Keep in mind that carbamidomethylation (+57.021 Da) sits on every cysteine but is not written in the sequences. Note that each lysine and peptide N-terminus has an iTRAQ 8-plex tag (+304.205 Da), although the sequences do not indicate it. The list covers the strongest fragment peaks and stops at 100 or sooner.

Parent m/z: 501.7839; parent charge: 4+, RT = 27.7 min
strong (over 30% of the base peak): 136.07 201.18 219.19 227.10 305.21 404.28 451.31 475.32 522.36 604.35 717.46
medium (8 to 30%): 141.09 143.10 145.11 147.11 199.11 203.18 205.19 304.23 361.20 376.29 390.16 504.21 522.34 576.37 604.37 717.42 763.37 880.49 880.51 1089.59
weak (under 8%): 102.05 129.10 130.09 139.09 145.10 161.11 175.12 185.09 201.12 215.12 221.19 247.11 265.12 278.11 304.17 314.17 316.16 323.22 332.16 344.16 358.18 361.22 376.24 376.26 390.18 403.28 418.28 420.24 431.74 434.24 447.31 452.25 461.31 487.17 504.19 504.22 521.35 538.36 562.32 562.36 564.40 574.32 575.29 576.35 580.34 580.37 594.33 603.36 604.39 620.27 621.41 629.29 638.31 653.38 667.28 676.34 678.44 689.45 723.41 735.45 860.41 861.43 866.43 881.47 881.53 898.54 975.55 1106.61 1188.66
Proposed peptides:
#1 VAELYPEYNVAK (confident, 99%)
Modified residues: only the fixed ones
Bonds covered: 10 of 11
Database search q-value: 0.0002
Measured neutral mass: 2003.106 Da
Order not shown by the fragments: P6-E7
Interpreted peaks: Imm-E (102.05); Imm-Y (136.07); internal-PE-CO (199.11); internal-PE (227.10); internal-YN (278.11); cleaved tag (305.21); internal-AEL (314.17); a1 (376.29); internal-YPE (390.16); b1 (404.28); a2 (447.31); y1 (451.31); b2 (475.32); internal-PEYN (504.21); y2 (522.36); a3 (576.37); b3 (604.35); y3-NH3 (604.39); y3 (621.41); b4 (717.46); y4 (735.45); b5 (880.51); y5 (898.54); b7 (1106.61)

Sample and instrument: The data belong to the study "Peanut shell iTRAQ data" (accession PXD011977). Origin (species): Arachis hypogaea. Sample details: run type: fraction series; material: shell; extract: high-pH reversed-phase peptide fraction; itraq channels: mixed treatment conditions. Protease used: trypsin. MS used: TripleTOF 5600.